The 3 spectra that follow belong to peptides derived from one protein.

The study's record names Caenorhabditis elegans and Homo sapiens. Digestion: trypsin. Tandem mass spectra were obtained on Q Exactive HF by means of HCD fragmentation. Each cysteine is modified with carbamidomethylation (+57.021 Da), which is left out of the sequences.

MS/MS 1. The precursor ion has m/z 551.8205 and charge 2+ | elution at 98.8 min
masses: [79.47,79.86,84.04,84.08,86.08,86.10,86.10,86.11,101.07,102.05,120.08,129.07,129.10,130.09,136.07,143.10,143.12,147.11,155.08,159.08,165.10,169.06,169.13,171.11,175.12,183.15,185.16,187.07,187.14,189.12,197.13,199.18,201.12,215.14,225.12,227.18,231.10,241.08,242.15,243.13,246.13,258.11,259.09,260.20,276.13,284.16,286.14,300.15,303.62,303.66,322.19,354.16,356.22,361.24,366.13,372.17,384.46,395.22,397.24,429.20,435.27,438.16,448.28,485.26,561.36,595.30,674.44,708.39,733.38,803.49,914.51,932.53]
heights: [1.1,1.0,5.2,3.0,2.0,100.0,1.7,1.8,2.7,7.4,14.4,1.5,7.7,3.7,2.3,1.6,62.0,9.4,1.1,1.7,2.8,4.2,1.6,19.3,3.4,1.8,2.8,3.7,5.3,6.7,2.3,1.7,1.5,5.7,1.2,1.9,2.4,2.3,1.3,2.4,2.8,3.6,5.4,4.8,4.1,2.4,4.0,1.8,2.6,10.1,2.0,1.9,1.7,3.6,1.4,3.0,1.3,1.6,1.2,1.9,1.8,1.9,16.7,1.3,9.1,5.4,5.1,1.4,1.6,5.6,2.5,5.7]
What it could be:
1) GLEELISTLK [very high, 99%]
Identified fragments: 86.10 immonium L/I | 143.12 a2 | 171.11 b2 | 448.28 y4 | 147.11 y1 | 561.36 y5 | 129.10 y1-H2O | 102.05 immonium E | 215.14 internal-TL | 932.53 y8 | 803.49 y7 | 187.14 internal-TL-CO | 84.04 immonium E-H2O | 674.44 y6 | 260.20 y2 | 130.09 y1-NH3 | 361.24 y3 | 84.08 immonium K-NH3 | 372.17 internal-LEE | 914.51 y8-H2O | 243.13 internal-LE | 197.13 internal-TL-H2O | 227.18 internal-LI | 354.16 internal-LEE-H2O | 429.20 b4 | 300.15 b3 | 356.22 internal-ELI | 199.18 internal-LI-CO | 201.12 internal-IS | 225.12 internal-LE-H2O

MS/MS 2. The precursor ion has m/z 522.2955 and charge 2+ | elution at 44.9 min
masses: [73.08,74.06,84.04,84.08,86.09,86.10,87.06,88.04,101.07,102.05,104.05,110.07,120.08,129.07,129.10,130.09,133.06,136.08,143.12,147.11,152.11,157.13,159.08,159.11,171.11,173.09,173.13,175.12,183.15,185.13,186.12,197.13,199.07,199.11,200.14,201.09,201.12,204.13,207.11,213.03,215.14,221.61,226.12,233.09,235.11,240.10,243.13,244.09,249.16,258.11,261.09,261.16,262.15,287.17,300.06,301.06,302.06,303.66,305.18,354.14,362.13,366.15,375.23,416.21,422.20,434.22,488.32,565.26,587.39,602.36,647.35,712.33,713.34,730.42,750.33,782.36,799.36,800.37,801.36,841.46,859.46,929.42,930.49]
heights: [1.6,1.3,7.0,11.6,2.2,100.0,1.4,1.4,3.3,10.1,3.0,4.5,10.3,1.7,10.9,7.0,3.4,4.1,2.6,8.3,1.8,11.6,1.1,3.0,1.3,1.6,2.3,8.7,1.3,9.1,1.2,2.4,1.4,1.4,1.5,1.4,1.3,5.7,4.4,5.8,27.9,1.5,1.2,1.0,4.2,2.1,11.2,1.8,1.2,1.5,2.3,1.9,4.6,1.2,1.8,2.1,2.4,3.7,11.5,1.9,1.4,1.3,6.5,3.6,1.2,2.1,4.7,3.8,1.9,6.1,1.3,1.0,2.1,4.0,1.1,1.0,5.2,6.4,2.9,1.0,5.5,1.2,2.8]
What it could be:
1) LAEQNILSR [very high, 99%]
Identified fragments: 86.10 immonium L/I | 157.13 a2 | 102.05 immonium E | 185.13 b2 | 175.12 y1 | 84.04 immonium E-H2O | 375.23 y3 | 602.36 y5 | 859.46 y7 | 488.32 y4 | 262.15 y2 | 730.42 y6 | 101.07 immonium Q | 930.49 y8 | 87.06 immonium N
Looks chimeric with: LESFMETGK (2+), giving 147.11 y1 | 204.13 y2 | 243.13 b2 | 305.18 y3 | 434.22 y4 | 565.26 y5 | 712.33 y6 | 799.36 y7

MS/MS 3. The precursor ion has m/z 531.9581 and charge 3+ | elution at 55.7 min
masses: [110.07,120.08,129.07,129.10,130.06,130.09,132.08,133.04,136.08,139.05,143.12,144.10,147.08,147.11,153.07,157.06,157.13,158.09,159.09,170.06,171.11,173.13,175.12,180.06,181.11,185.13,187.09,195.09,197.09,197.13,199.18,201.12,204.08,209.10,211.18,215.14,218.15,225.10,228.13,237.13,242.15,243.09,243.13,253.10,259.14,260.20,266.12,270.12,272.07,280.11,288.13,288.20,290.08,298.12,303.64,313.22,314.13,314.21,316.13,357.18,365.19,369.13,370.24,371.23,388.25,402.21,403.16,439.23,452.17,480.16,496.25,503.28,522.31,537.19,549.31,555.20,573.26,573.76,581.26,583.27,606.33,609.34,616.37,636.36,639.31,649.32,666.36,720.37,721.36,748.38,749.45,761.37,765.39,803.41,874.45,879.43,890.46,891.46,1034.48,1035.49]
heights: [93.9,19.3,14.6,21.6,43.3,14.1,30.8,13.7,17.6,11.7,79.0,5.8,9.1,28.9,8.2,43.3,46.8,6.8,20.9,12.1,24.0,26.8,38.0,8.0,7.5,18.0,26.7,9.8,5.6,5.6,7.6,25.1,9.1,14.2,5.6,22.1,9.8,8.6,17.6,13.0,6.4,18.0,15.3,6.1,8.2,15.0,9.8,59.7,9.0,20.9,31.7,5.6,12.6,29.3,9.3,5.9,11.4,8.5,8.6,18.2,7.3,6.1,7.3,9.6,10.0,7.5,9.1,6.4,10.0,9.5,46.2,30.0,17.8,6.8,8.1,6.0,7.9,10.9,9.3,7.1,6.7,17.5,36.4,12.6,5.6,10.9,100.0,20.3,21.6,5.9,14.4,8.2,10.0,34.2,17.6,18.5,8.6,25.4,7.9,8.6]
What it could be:
1) AIVHQTDNVIDQLK [very high, 99%]
Identified fragments: 110.07 immonium H | 157.13 a2 | 616.37 y5 | 503.28 y4 | 147.11 y1 | 129.10 y1-H2O | 879.43 b8 | 185.13 b2 | 260.20 y2 | 130.09 y1-NH3 | 388.25 y3 | 765.39 b7 | 371.23 y3-NH3 | 549.31 b5 | 370.24 y3-H2O
Looks chimeric with: EWIECAHGIGYTR (3+), giving 175.12 y1 | 316.13 b2 | 439.23 y3 | 496.25 y4 | 666.36 y6 | 803.41 y7 | 874.45 y8 | 1034.48 y9

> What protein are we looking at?
Centrosomal protein of 290 kDa (CEP290, O15078, Homo sapiens).